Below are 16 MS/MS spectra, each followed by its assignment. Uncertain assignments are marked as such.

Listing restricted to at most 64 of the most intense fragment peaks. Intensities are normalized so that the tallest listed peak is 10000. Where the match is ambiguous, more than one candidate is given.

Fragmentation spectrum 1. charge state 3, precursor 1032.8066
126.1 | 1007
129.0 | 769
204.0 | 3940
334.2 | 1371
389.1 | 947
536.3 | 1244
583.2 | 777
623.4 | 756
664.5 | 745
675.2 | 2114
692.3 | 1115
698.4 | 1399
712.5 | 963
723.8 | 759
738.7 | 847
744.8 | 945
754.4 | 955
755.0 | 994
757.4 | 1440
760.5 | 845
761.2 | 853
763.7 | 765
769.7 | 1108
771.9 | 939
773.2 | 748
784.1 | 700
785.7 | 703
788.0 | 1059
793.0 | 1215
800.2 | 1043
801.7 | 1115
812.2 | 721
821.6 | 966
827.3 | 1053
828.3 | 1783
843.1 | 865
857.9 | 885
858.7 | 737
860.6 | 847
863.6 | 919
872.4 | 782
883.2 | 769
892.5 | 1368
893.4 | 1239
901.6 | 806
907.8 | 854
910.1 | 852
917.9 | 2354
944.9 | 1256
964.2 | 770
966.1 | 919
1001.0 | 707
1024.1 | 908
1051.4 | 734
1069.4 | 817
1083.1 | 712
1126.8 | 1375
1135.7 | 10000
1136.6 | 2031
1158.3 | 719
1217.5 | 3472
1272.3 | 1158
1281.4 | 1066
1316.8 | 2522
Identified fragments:
m/z 334.2: b3
m/z 389.1: y3
m/z 536.3: b5
m/z 623.4: y5
m/z 664.5: b6
m/z 744.8: y14 2+
m/z 760.5: b14-H2O 2+
m/z 769.7: b14 2+
m/z 827.3: b7
m/z 892.5: y8
m/z 1051.4: y20 2+
m/z 1126.8: y22-H2O 2+
m/z 1135.7: y22 2+
m/z 1217.5: y23 2+
m/z 1281.4: y24 2+
m/z 1316.8: y25 2+
Candidates, best first:
#1 ADFMAQYPATNVEVAGHTDSVGPDAYNQK (90%)

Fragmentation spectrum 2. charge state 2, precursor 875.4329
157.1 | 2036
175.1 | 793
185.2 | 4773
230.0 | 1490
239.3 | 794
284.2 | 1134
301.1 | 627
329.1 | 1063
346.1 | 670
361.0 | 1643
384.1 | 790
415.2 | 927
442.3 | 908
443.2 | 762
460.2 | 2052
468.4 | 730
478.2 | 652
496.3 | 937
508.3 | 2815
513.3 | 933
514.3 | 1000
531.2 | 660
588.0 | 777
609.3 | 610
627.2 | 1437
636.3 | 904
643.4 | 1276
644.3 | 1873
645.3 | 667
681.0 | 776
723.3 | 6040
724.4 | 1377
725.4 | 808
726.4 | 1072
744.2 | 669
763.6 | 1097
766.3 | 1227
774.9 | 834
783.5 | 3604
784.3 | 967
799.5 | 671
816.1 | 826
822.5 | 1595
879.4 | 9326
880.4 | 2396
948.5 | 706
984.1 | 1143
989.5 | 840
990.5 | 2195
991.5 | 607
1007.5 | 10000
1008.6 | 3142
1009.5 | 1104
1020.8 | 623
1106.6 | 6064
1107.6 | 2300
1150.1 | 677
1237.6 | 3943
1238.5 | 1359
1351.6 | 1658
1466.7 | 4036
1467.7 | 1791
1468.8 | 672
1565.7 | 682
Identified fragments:
m/z 157.1: y1-H2O or a2
m/z 175.1: y1
m/z 185.2: b2
m/z 284.2: b3
m/z 496.3: b5-NH3
m/z 508.3: y4
m/z 513.3: b5
m/z 627.2: b6-NH3
m/z 636.3: y5
m/z 644.3: b6
m/z 645.3: b6 M+1
m/z 723.3: y6
m/z 724.4: y6 M+1
m/z 726.4: b7-NH3
m/z 783.5: y14 2+
m/z 822.5: y7
m/z 879.4: y8
m/z 880.4: y8 M+1
m/z 989.5: y9-H2O
m/z 990.5: y9-NH3
m/z 991.5: y9-NH3 M+1
m/z 1007.5: y9
m/z 1008.6: y9 M+1
m/z 1106.6: y10
m/z 1107.6: y10 M+1
m/z 1237.6: y11
m/z 1238.5: y11 M+1
m/z 1351.6: y12
m/z 1466.7: y13
m/z 1467.7: y13 M+1
m/z 1565.7: y14
Candidates, best first:
#1 ALVN[+0.9840]NMVQGVSQGFER (95%)

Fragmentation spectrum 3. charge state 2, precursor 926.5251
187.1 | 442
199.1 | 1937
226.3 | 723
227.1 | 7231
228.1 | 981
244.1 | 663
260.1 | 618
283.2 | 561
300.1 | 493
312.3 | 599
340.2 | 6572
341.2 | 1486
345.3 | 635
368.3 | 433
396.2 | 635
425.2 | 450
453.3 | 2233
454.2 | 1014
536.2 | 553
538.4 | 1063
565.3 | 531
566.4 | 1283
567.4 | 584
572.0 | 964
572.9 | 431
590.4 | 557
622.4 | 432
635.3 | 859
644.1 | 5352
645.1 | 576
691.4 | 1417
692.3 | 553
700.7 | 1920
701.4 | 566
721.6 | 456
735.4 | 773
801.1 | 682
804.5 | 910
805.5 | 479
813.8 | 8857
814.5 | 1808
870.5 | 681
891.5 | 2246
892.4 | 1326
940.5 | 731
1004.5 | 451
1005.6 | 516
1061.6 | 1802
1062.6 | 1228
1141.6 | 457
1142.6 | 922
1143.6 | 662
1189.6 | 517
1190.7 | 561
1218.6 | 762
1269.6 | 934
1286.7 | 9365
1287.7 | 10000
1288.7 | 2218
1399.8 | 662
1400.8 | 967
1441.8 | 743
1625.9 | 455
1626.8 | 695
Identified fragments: no assignments
Candidates, best first: no reliable match

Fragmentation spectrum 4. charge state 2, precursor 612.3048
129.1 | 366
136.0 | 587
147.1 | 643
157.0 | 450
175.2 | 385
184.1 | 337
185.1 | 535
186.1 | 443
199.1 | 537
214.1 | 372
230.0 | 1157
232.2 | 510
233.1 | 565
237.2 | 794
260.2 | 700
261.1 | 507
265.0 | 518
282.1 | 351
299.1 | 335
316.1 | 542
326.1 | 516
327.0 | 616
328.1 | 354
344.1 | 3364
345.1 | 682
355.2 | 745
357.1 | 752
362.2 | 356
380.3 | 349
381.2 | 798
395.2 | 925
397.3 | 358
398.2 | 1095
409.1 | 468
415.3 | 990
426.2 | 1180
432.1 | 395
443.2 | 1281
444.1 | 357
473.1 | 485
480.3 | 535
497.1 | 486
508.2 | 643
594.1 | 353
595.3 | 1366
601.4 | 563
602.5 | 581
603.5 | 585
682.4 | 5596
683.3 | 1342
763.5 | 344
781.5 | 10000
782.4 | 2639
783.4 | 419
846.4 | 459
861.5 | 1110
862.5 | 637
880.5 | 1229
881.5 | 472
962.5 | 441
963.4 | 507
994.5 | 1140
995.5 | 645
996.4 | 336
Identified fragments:
m/z 136.0: imm. Y
m/z 175.2: y1
m/z 214.1: y2-H2O
m/z 230.0: b2
m/z 232.2: y2
m/z 316.1: a3
m/z 326.1: b3-H2O
m/z 327.0: b3-NH3
m/z 344.1: b3
m/z 395.2: y3
m/z 415.3: a4
m/z 426.2: b4-NH3
m/z 443.2: b4
m/z 444.1: b4 M+1
m/z 508.2: y4
m/z 595.3: y5
m/z 682.4: y6
m/z 683.3: y6 M+1
m/z 763.5: y7-H2O
m/z 781.5: y7
m/z 782.4: y7 M+1
m/z 880.5: y8
m/z 881.5: y8 M+1
m/z 994.5: y9
m/z 995.5: y9 M+1
Candidates, best first:
#1 NN[+0.9840]NVVSSIYGR (65%)
#2 N[+0.9840]NNVVSSIYGR (35%)
These differ only in where the modification sits.

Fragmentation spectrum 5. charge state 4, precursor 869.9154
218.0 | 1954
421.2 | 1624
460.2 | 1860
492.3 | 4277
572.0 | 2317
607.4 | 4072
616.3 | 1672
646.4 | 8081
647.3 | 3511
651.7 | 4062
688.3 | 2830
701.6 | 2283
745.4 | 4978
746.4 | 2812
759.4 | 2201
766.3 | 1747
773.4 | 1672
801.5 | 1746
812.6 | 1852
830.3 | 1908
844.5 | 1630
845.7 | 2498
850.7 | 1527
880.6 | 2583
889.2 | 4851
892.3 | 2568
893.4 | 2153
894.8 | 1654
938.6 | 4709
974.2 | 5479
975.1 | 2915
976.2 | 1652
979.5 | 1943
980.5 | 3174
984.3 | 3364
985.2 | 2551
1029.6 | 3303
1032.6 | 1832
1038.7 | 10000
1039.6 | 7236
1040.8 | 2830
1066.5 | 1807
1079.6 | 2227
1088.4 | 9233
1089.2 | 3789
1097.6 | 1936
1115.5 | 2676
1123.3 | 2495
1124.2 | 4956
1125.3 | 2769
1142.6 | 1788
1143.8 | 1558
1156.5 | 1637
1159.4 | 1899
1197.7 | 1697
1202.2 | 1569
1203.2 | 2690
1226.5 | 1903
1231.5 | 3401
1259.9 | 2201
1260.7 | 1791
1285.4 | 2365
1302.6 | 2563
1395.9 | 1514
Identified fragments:
m/z 460.2: y4
m/z 492.3: b5
m/z 616.3: b14 2+
m/z 646.4: y6
m/z 647.3: y6 M+1
m/z 688.3: b7
m/z 745.4: y7
m/z 746.4: y7 M+1
m/z 759.4: b8
m/z 801.5: b18 2+
m/z 830.3: b9
m/z 889.2: y18 2+
m/z 892.3: y8
m/z 938.6: y19 2+
m/z 974.2: y20 2+
m/z 979.5: y9
m/z 1029.6: y21-H2O 2+
m/z 1038.7: y21 2+
m/z 1066.5: y10
m/z 1088.4: y22 2+
m/z 1142.6: b13-H2O
m/z 1159.4: y24 2+
m/z 1231.5: b14 or y26 2+
m/z 1259.9: y27 2+
m/z 1302.6: b15
Candidates, best first:
#1 ATGFDPVAAEGGSAAVEAVAAAH[+15.9949]DAGTSSFVGEELAK (60%)

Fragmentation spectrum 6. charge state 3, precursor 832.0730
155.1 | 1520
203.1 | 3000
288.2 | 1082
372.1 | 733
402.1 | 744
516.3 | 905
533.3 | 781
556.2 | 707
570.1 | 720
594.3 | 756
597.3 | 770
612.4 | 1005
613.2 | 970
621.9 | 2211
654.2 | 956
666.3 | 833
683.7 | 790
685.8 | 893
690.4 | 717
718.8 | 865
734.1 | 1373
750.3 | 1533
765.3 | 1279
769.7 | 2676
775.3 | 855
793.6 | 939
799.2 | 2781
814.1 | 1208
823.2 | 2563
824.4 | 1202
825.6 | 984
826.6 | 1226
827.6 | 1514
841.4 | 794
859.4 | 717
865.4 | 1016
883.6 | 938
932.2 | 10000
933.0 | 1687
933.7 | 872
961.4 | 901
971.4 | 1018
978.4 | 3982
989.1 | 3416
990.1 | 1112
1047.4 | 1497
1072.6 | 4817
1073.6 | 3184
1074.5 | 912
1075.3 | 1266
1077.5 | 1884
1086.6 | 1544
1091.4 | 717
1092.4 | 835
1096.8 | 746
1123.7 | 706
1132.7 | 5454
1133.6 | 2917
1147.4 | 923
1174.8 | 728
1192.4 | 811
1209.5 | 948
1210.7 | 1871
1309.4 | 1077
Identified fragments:
m/z 203.1: a2
m/z 402.1: y3
m/z 612.4: y5
m/z 621.9: y17 3+
m/z 690.4: y12 2+
m/z 734.1: y13 2+
m/z 769.7: y14 2+
m/z 775.3: y6
m/z 799.2: y22 3+
m/z 883.6: y16 2+
m/z 932.2: y17 2+
m/z 933.0: b18-H2O 2+
m/z 989.1: y18 2+
m/z 1047.4: b20 2+
m/z 1072.6: y9
m/z 1073.6: y9 M+1
m/z 1075.3: y20 2+
m/z 1096.8: b21 2+
m/z 1123.7: y21-H2O 2+
m/z 1132.7: y21 2+
m/z 1209.5: y10
Candidates, best first:
#1 VMN[+0.9840]GDNPLDASAVHPEAYPLVQR (75%)
#2 VMNGDN[+0.9840]PLDASAVHPEAYPLVQR (10%)
These differ only in where the modification sits.

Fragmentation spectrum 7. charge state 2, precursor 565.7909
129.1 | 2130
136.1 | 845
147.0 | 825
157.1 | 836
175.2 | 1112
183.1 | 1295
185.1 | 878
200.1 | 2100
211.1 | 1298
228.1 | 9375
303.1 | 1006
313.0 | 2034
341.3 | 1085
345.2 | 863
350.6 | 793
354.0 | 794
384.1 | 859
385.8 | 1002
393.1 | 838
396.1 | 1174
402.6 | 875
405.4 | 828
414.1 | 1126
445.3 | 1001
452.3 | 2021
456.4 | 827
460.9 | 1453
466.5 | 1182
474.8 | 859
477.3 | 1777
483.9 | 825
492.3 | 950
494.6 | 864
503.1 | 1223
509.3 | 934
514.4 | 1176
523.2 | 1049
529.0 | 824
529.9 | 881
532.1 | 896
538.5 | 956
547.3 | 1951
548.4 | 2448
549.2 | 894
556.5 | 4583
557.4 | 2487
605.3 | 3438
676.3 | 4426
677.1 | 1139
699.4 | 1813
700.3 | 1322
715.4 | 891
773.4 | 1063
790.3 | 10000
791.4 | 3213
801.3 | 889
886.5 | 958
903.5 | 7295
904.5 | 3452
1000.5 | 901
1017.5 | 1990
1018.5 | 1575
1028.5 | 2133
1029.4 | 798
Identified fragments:
m/z 157.1: y1-H2O
m/z 175.2: y1
m/z 200.1: a2
m/z 211.1: b2-NH3
m/z 228.1: b2
m/z 303.1: y2 or y4 2+
m/z 341.3: b3
m/z 452.3: y7 2+
m/z 477.3: y3
m/z 509.3: b5-NH3 or y8 2+
m/z 556.5: parent-H2O 2+
m/z 605.3: y4
m/z 676.3: y5
m/z 773.4: y6-NH3
m/z 790.3: y6
m/z 791.4: y6 M+1
m/z 886.5: y7-NH3
m/z 903.5: y7
m/z 904.5: y7 M+1
m/z 1017.5: y8
m/z 1018.5: y8 M+1
Candidates, best first:
#1 ININAQC[+71.0371]QR (75%)

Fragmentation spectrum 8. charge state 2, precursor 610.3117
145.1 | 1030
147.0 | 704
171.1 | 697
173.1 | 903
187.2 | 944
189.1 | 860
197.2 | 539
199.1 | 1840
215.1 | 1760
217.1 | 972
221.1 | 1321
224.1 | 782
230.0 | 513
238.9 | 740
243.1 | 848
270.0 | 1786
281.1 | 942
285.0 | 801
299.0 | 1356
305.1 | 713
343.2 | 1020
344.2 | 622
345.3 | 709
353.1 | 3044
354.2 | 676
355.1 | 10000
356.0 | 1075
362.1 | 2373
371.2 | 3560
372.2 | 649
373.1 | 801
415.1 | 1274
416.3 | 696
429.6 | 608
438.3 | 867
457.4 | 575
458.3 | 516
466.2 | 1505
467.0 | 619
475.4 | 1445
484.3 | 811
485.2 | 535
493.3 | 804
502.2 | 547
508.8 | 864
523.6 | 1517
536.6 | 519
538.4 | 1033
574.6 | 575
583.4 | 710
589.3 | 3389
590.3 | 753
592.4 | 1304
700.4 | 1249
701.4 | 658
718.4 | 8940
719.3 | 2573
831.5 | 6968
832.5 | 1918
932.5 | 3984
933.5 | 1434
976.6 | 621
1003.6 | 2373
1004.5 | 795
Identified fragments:
m/z 147.0: y1
m/z 189.1: a2
m/z 199.1: b2-H2O
m/z 217.1: b2
m/z 305.1: y3
m/z 345.3: y4-NH3
m/z 362.1: y4
m/z 371.2: b4-H2O
m/z 475.4: y5
m/z 484.3: b5-H2O
m/z 589.3: y6
m/z 590.3: y6 M+1
m/z 700.4: y7-H2O
m/z 718.4: y7
m/z 719.3: y7 M+1
m/z 831.5: y8
m/z 832.5: y8 M+1
m/z 932.5: y9
m/z 933.5: y9 M+1
m/z 1003.6: y10
m/z 1004.5: y10 M+1
Candidates, best first:
#1 ESATLENLGSAK (99%)

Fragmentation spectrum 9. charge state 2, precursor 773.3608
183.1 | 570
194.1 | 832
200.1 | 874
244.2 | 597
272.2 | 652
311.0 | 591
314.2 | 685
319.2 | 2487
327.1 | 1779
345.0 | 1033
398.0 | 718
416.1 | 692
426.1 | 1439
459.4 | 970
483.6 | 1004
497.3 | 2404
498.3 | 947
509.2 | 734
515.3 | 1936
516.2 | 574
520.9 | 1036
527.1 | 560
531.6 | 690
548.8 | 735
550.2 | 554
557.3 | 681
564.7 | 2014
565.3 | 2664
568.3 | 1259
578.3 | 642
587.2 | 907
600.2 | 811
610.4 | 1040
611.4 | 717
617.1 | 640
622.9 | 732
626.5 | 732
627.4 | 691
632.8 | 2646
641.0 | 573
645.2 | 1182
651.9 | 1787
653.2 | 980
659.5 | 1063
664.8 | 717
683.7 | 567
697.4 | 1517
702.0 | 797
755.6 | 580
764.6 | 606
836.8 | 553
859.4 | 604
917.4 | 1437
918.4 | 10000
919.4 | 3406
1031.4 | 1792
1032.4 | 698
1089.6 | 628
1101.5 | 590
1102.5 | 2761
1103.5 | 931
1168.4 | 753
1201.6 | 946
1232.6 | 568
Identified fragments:
m/z 244.2: b3
m/z 319.2: y3
m/z 327.1: b4-H2O
m/z 345.0: b4
m/z 426.1: b5-H2O
m/z 497.3: b6-H2O
m/z 498.3: b6-H2O M+1
m/z 515.3: b6
m/z 578.3: y6
m/z 600.2: a7
m/z 610.4: b7-H2O
m/z 651.9: y13 2+
m/z 697.4: a8
m/z 918.4: y9
m/z 919.4: y9 M+1
m/z 1031.4: y10
m/z 1032.4: y10 M+1
m/z 1102.5: y11
m/z 1103.5: y11 M+1
m/z 1201.6: y12
Candidates, best first:
#1 DGATVAIPNEGSN[+0.9840]SGR (90%)

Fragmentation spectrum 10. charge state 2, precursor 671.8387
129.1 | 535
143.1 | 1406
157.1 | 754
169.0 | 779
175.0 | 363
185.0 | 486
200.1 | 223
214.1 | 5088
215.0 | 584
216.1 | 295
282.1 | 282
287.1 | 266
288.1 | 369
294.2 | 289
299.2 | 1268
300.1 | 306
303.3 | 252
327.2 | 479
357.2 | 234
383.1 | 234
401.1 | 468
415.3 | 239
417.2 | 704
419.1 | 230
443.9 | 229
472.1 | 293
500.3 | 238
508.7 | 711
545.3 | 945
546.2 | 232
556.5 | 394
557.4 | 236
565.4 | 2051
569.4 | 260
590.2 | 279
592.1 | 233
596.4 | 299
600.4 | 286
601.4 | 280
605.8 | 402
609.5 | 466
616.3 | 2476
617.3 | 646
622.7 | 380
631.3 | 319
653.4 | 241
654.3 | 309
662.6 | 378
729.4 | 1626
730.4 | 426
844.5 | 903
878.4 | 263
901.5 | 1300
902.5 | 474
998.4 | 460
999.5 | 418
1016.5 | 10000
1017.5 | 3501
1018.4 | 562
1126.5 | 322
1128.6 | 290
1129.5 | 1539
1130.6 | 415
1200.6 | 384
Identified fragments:
m/z 143.1: b2
m/z 157.1: y1-H2O
m/z 175.0: y1
m/z 214.1: b3
m/z 299.2: a4
m/z 303.3: y2
m/z 327.2: b4
m/z 417.2: y3
m/z 508.7: y9 2+
m/z 545.3: y4
m/z 546.2: y4 M+1
m/z 565.4: y10 2+
m/z 596.4: b7-H2O
m/z 616.3: y5
m/z 617.3: y5 M+1
m/z 729.4: y6
m/z 730.4: y6 M+1
m/z 844.5: y7
m/z 901.5: y8
m/z 902.5: y8 M+1
m/z 998.4: y9-H2O
m/z 1016.5: y9
m/z 1017.5: y9 M+1
m/z 1129.5: y10
m/z 1130.6: y10 M+1
m/z 1200.6: y11
Candidates, best first:
#1 AAALN[+0.9840]GDIAQNQR (99%)

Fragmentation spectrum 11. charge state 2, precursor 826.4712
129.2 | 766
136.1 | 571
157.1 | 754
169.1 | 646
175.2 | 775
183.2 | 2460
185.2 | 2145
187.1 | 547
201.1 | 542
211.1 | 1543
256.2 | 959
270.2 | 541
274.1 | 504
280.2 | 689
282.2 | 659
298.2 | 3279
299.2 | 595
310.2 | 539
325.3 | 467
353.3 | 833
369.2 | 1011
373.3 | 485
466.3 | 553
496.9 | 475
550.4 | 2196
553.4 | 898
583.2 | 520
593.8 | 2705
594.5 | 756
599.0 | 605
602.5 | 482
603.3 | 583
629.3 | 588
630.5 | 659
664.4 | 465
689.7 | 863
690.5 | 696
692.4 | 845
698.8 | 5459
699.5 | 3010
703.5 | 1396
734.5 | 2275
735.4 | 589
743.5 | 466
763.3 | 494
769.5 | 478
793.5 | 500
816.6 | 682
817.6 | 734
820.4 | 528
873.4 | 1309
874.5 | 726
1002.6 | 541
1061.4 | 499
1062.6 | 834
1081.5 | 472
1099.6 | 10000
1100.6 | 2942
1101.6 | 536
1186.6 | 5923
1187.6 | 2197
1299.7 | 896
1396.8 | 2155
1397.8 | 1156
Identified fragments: no assignments
Candidates, best first: unassigned

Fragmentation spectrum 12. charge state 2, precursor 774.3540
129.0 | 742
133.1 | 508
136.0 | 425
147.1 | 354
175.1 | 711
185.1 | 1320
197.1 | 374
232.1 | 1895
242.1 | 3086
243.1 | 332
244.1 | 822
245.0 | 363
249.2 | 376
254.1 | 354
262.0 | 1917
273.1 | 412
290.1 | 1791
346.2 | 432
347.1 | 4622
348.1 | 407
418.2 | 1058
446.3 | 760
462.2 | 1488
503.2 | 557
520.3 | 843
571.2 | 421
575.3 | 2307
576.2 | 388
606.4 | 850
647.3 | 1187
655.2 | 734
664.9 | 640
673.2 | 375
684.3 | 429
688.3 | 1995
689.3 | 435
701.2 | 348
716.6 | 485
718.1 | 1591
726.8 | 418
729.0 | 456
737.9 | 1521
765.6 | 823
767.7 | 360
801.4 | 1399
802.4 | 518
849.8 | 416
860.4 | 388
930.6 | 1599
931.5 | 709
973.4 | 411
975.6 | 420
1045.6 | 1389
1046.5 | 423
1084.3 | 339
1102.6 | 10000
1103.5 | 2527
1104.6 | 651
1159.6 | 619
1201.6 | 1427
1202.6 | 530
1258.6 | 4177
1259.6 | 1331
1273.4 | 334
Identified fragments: no assignments
Candidates, best first: not identified

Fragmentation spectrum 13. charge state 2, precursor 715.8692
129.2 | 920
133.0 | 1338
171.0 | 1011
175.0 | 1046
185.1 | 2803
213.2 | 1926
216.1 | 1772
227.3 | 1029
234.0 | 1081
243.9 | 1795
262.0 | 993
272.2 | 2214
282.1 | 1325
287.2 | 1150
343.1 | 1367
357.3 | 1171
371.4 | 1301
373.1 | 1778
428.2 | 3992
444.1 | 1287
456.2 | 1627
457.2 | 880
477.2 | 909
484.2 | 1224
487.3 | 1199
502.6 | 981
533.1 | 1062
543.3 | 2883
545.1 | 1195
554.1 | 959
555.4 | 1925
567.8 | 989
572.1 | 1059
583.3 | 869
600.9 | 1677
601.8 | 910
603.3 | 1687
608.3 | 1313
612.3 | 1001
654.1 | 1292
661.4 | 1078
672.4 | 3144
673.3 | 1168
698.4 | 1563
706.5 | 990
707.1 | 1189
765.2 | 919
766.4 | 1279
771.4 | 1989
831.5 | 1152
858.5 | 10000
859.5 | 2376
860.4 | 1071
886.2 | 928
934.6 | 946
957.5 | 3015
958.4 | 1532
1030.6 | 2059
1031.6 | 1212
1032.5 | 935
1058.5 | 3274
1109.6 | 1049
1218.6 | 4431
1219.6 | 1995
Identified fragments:
m/z 185.1: a2
m/z 213.2: b2
m/z 272.2: y2
m/z 371.4: y3
m/z 373.1: b3
m/z 428.2: y4
m/z 456.2: b4-H2O
m/z 543.3: y5
m/z 555.4: b5-H2O
m/z 672.4: y6
m/z 673.3: y6 M+1
m/z 707.1: parent-H2O 2+
m/z 771.4: y7
m/z 858.5: y8
m/z 859.5: y8 M+1
m/z 957.5: y9
m/z 958.4: y9 M+1
m/z 1058.5: y10
m/z 1218.6: y11
m/z 1219.6: y11 M+1
Candidates, best first:
#1 VIC[+57.0215]TVSVEN[+0.9840]GVPR (99%)

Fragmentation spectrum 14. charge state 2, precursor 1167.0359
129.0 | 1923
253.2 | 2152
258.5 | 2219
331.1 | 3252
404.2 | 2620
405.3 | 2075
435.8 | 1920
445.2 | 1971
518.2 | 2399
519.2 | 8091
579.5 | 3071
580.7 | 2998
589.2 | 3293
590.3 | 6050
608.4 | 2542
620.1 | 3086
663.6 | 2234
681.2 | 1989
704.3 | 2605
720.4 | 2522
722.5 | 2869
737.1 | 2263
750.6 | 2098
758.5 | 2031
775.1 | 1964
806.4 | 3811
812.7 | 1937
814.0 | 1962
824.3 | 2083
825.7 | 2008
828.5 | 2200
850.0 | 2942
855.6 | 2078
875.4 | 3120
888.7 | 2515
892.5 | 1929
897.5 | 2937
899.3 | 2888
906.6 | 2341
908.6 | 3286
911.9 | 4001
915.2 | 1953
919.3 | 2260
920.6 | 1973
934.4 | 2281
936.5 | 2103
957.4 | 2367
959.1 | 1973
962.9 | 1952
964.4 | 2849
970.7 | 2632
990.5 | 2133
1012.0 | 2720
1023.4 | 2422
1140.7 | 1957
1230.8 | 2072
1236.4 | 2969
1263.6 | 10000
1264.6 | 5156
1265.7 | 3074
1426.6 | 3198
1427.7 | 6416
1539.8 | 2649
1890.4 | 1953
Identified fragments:
m/z 331.1: b3
m/z 404.2: y4
m/z 589.2: b5-H2O
m/z 590.3: y6
m/z 704.3: b6-H2O
m/z 806.4: y8
m/z 906.6: b8
m/z 919.3: y9
m/z 990.5: y10
m/z 1263.6: y13
m/z 1264.6: y13 M+1
m/z 1426.6: y14
m/z 1539.8: y15
Candidates, best first:
#1 WGSLYDALYGTDAISEEGGAEK picked at isotope +1 (90%)

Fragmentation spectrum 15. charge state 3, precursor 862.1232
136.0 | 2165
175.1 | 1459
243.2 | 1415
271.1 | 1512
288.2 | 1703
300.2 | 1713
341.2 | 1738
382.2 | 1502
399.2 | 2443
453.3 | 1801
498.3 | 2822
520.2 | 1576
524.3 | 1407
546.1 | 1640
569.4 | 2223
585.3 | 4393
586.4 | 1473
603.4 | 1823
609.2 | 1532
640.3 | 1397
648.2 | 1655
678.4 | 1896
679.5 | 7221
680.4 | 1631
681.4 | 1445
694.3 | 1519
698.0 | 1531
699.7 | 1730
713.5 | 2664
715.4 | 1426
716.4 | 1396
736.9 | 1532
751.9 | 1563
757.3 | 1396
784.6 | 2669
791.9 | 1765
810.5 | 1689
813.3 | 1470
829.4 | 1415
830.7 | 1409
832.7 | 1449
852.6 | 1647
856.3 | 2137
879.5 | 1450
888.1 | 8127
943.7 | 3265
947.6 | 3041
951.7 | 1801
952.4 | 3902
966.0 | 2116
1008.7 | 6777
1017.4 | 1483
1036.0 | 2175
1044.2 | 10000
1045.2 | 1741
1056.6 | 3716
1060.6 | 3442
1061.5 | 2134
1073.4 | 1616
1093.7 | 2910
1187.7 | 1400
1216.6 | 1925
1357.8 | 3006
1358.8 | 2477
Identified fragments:
m/z 136.0: imm. Y
m/z 175.1: y1
m/z 243.2: a3
m/z 271.1: b3
m/z 288.2: y2
m/z 382.2: b4-NH3
m/z 399.2: b4
m/z 453.3: y12 3+
m/z 498.3: b5
m/z 569.4: b6
m/z 585.3: y5
m/z 586.4: y5 M+1
m/z 679.5: y12 2+
m/z 713.5: y6
m/z 736.9: y13 2+
m/z 784.6: y7
m/z 810.5: b8 or b16-H2O 2+
m/z 856.3: parent-H2O 3+
m/z 888.1: y16 2+
m/z 947.6: y8
m/z 952.4: y17 2+
m/z 1008.7: y18 2+
m/z 1044.2: y19 2+
m/z 1060.6: y9
m/z 1061.5: y9 M+1
m/z 1093.7: y20 2+
m/z 1357.8: y12
m/z 1358.8: y12 M+1
Candidates, best first:
#1 [+57.0215]-VGGQVALQGNMDPTVLYAKPEAIR (60%)

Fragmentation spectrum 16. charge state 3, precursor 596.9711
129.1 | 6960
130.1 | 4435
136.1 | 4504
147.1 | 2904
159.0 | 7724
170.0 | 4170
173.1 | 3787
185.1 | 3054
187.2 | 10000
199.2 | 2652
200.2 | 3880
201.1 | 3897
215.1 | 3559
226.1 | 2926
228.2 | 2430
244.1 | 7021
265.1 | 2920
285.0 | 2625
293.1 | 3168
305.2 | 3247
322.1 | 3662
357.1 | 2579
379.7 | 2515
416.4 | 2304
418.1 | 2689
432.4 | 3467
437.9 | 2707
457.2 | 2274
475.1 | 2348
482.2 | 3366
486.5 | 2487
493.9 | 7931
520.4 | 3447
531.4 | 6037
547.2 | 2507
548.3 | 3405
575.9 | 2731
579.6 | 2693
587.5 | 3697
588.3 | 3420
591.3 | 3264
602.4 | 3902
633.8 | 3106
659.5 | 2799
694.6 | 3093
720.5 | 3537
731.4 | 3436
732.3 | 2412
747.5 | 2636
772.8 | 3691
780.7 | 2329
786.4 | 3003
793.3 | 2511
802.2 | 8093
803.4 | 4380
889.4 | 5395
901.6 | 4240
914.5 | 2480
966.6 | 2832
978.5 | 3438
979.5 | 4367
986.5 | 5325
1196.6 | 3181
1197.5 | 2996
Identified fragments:
m/z 136.1: imm. Y
m/z 147.1: y1
m/z 159.0: imm. W
m/z 226.1: y2-H2O
m/z 244.1: y2
m/z 322.1: a2
m/z 418.1: y3
m/z 493.9: y9 2+
m/z 531.4: y4
m/z 591.3: parent-H2O 3+
m/z 602.4: y5
m/z 720.5: y13 2+
m/z 731.4: y6
m/z 802.2: y14 2+
m/z 889.4: y8
m/z 986.5: y9
m/z 1196.6: y11
m/z 1197.5: y11 M+1
Candidates, best first:
#1 WYDKPLPSAEALC[+71.0371]PK (90%)

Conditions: Digestion: trypsin. Precursors were fragmented using HCD; instrument: Orbitrap Fusion. The fragment scans are low resolution (about ±0.5 m/z).